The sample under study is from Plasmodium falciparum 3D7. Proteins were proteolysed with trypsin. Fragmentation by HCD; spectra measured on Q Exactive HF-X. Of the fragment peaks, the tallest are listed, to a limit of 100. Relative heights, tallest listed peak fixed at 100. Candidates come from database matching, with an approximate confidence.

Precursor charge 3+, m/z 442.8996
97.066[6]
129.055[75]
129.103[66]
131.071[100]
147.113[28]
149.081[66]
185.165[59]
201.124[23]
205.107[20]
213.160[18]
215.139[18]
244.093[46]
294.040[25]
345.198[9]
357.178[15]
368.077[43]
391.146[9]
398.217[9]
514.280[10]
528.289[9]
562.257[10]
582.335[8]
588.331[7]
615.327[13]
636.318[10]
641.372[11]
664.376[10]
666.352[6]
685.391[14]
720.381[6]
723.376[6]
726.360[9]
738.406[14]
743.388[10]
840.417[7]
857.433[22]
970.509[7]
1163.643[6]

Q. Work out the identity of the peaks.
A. 147.113 is y1 | 514.280 is y4 | 615.327 is y5 | 743.388 is y6 | 857.433 is y7 | 970.509 is y8 | 357.178 is b3 | 129.103 is y1-H2O | 726.360 is y6-NH3 | 201.124 is a2

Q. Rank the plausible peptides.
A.
  IDQINQTVHMK	secure

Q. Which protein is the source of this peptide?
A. Eukaryotic translation initiation factor 3 subunit M (PF3D7_0418200, Q8I1Q5), residues 381 to 391.

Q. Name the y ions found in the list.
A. y1, y4, y5, y6, y7 and y8.